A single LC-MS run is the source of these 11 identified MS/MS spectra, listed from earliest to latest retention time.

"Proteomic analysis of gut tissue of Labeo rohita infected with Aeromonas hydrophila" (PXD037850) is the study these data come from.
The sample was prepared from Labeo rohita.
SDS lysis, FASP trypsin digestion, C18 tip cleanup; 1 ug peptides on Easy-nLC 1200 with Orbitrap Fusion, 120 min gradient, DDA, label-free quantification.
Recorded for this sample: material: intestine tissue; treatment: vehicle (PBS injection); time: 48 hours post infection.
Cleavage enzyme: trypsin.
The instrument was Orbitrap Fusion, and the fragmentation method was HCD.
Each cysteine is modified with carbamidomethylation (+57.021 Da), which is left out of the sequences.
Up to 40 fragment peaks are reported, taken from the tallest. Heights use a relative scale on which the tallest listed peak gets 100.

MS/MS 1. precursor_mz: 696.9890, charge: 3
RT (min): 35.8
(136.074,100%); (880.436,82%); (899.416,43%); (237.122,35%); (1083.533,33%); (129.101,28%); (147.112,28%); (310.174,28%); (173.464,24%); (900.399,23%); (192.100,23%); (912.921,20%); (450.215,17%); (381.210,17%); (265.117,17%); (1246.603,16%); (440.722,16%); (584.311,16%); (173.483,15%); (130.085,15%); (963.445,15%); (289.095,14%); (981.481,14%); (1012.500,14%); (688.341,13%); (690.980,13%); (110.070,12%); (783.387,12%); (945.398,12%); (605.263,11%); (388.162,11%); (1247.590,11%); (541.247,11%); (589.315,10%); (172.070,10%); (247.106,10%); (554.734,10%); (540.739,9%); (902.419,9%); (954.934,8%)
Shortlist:
- YTDYNKDAHTPGYLSSEK, probable, 90%
Modified residues: none
Precursor mass error: +0.7 ppm
Peak annotations:
110.070  imm. H
129.101  y1-H2O
130.085  y1-NH3
136.074  imm. Y
147.112  y1
237.122  a2
247.106  b2-H2O
265.117  b2
440.722  y8²⁺
450.215  y4
554.734  b9²⁺
605.263  b10²⁺
690.980  p-H2O³⁺
783.387  y7
880.436  y8
912.921  y16²⁺
954.934  y17-NH3²⁺
963.445  y17²⁺
981.481  y9

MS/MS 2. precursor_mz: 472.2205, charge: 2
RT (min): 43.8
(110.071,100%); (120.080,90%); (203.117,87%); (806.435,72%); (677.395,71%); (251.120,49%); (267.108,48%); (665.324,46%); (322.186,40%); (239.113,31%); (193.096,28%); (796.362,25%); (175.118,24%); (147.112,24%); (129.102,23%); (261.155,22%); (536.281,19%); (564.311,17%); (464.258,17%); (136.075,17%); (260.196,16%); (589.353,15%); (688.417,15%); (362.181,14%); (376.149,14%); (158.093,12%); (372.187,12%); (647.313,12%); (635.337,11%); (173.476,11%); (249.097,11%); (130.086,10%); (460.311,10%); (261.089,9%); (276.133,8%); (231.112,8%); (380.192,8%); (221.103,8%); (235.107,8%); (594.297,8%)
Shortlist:
- FMEFQNK, confident, 99%
Modified residues: none
Precursor mass error: -0.5 ppm
Peak annotations:
120.080  imm. F
129.102  y1-H2O
130.086  y1-NH3
147.112  y1
251.120  a2
261.155  y2
372.187  y3-NH3
536.281  y4
647.313  y5-H2O
665.324  y5
796.362  y6
Likely co-fragmented peptide: HELIEFR (2+), giving y1 175.118, b2 267.108, y2 322.186, b3 380.192, y4 564.311, y5 677.395, y6 806.435

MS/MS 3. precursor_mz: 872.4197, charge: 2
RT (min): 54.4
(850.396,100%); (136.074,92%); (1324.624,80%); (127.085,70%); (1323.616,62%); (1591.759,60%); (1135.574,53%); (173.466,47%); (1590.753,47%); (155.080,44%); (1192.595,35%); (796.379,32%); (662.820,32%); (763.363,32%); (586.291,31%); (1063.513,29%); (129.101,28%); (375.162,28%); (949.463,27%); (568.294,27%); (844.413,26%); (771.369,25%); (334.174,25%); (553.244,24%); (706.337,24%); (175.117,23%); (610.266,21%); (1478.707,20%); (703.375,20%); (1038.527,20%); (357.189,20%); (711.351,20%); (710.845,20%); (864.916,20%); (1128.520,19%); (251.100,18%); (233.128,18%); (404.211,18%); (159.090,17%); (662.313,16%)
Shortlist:
- GLYSPYNVSGAASASGSR, probable, 90%
Modified residues: none
Precursor mass error: +1.4 ppm
Peak annotations:
136.074  imm. Y
175.117  y1
334.174  b3
375.162  internal PYN
662.313  y14²⁺
706.337  y8
763.363  y9
850.396  y10
949.463  y11
1063.513  y12
1323.616  y14
1324.624  y14 iso1
Likely co-fragmented peptide: GPPGPM(+15.99)GPPGLGGAPGEAGR (2+), giving b2 155.080, b6 553.244, y6 586.291, y9 771.369, y12 1038.527, y13 1135.574, y14 1192.595, y18 1590.753

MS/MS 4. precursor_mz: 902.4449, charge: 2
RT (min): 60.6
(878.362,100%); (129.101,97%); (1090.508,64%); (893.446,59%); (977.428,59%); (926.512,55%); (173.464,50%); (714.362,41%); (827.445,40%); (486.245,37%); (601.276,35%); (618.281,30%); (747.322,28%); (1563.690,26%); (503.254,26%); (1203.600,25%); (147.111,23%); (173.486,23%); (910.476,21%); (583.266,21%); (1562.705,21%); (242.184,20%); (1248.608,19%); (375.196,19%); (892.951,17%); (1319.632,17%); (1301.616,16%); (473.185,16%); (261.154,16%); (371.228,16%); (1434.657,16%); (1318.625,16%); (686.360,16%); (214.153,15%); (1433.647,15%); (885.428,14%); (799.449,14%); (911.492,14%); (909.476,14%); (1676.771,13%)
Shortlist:
- KLEDDILVMEDQNNK, confident, 99%
Modified residues: none
Precursor mass error: +1.8 ppm
Peak annotations:
129.101  y1-H2O
147.111  y1
242.184  b2
261.154  y2
371.228  b3
375.196  y3
473.185  internal LEDD
503.254  y4
583.266  b5-H2O
601.276  b5
618.281  y5
714.362  b6
747.322  y6
799.449  a7
827.445  b7
878.362  y7
926.512  b8
977.428  y8
1090.508  y9
1203.600  y10
1301.616  b11
1318.625  y11
1319.632  y11 iso1
1433.647  y12
1434.657  y12 iso1

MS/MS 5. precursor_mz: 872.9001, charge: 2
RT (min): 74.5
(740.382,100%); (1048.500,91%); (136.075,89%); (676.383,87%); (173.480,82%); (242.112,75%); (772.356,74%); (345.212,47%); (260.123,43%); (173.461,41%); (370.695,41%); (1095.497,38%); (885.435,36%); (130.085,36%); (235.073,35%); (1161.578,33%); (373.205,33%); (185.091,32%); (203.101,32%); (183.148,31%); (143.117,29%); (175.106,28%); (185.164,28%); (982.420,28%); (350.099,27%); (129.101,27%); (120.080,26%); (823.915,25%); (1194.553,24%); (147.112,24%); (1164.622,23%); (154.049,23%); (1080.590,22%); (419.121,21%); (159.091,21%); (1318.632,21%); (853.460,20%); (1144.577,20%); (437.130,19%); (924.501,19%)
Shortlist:
- SM(+15.99)DSFIYLGQNYYK, confident, 99%
Modified residues: oxidation on M2
Precursor mass error: +2.4 ppm
Peak annotations:
120.080  imm. F
129.101  y1-H2O
130.085  y1-NH3
136.075  imm. Y
147.112  y1
235.073  b2
350.099  b3
419.121  b4-H2O
437.130  b4
772.356  y6
885.435  y7
1048.500  y8
1161.578  y9

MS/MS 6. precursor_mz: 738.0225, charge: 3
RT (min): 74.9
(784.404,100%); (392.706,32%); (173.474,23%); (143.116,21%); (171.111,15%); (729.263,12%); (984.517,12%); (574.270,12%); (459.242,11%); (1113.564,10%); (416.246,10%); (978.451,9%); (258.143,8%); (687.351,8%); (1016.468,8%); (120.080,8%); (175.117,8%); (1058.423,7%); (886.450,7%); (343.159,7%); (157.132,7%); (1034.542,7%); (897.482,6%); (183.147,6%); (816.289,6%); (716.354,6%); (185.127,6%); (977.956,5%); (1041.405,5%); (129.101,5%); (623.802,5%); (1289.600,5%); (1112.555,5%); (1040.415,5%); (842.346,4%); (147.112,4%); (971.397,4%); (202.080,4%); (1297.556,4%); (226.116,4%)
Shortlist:
- GLSPDGENTDIESIPLDFHR, confident, 99%
Modified residues: none
Precursor mass error: +0.6 ppm
Peak annotations:
120.080  imm. F
143.116  a2
171.111  b2
175.117  y1
258.143  b3
392.706  y6²⁺
459.242  y3
574.270  y4
687.351  y5
784.404  y6
897.482  y7
977.956  y17²⁺
978.451  y17²⁺ iso1
984.517  y8
1113.564  y9

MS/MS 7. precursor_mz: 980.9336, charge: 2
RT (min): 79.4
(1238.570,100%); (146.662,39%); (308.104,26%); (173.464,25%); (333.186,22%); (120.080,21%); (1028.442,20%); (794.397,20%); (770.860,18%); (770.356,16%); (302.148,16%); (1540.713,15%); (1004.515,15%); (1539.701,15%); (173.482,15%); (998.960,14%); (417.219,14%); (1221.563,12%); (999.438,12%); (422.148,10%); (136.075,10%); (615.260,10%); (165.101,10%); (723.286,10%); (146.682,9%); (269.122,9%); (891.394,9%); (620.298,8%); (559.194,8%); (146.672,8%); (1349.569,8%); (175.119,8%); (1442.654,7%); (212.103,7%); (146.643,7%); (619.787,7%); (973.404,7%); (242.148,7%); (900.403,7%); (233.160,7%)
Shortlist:
- FCNPGFPIGCYVTDTGR, probable, 90%
Modified residues: only the fixed ones
Precursor mass error: -4.1 ppm
Peak annotations:
120.080  imm. F
136.075  imm. Y
175.119  y1
212.103  internal NP
269.122  internal NPG
302.148  internal PGF
308.104  b2
333.186  y3
422.148  b3
559.194  b5-NH3
619.787  y11²⁺
723.286  b6
770.356  y14²⁺
770.860  y14²⁺ iso1
973.404  b9-NH3
1028.442  y9
1221.563  y11-NH3
1238.570  y11
1442.654  y13
1539.701  y14
1540.713  y14 iso1

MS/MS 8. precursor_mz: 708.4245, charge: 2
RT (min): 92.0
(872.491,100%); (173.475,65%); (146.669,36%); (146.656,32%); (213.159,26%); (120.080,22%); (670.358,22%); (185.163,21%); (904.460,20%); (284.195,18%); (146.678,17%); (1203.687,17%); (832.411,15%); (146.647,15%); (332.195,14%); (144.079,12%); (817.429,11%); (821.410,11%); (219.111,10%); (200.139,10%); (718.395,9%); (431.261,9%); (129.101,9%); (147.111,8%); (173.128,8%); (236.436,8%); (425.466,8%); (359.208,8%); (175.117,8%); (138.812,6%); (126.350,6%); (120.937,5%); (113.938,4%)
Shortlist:
- VLAFLPAPVLYGR, probable, 90%
Modified residues: none
Precursor mass error: +0.6 ppm
Peak annotations:
120.080  imm. F
175.117  y1
185.163  a2
213.159  b2
284.195  b3
332.195  internal LAF
431.261  b4
872.491  y8
1203.687  y11

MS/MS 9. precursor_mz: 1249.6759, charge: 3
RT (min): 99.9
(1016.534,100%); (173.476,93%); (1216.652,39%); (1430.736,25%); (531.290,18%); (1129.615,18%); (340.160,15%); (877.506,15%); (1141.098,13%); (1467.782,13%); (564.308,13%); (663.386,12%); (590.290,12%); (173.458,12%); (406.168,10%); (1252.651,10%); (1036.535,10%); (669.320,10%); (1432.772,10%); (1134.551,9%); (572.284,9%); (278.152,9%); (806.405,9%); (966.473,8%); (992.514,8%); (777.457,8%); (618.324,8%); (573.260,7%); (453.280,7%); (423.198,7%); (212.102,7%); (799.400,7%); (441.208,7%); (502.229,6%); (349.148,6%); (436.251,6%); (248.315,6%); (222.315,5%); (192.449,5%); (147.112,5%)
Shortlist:
- NSFGLAPAGPLQVLTPLSPNQTIDVSLPLSTSGPVMK, probable, 90%
Modified residues: none
Precursor mass error: +2.5 ppm
Peak annotations:
147.112  y1
212.102  internal PN
278.152  y2
340.160  internal PNQ
349.148  b3
406.168  b4
436.251  internal PAGPL
441.208  internal PNQT
502.229  b5-NH3
531.290  y5
564.308  internal PAGPLQ
572.284  b6-H2O
573.260  b6-NH3
590.290  b6
618.324  y6
669.320  b7-H2O
806.405  y8
992.514  y19²⁺
1016.534  y10
1129.615  y11
1141.098  y22²⁺
1216.652  y12
1252.651  b13
1430.736  y14

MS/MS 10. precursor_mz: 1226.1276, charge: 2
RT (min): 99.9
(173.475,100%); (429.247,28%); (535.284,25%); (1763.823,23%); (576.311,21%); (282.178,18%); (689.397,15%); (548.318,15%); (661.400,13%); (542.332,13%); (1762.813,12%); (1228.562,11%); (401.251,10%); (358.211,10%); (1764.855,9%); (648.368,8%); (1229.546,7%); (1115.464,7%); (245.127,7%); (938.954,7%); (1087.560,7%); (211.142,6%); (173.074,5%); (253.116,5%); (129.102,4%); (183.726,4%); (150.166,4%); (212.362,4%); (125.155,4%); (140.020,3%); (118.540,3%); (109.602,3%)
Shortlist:
- FPLAFIPEMNCQILELPYAGK, probable, 90%
Modified residues: only the fixed ones
Precursor mass error: +1.2 ppm
Peak annotations:
129.102  y1-H2O
245.127  b2
282.178  internal PLA
358.211  b3
401.251  a4
429.247  b4
535.284  y5
542.332  internal PLAFI
548.318  a5
576.311  b5
648.368  y6
661.400  a6
689.397  b6

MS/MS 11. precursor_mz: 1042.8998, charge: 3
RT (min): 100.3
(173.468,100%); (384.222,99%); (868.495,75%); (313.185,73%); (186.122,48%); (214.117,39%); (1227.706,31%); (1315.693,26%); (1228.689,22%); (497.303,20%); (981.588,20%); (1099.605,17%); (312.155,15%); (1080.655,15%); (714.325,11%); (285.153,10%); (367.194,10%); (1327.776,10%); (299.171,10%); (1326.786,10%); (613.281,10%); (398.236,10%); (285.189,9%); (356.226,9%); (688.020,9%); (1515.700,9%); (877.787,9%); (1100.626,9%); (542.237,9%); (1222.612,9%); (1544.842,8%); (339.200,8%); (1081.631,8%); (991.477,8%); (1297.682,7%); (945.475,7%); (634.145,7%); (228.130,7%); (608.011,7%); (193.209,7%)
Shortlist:
- NVVAIPDVTEATSGADFLVFVIPHQFIVK, probable, 90%
Modified residues: none
Precursor mass error: -0.8 ppm
Peak annotations:
186.122  a2
214.117  b2
285.189  a3
312.155  internal PDV
313.185  b3
356.226  a4
367.194  b4-NH3
384.222  b4
497.303  b5
613.281  internal PDVTEA
868.495  y7
981.588  y8
1080.655  y9
1227.706  y10
1297.682  b13
1315.693  y24²⁺
1326.786  y11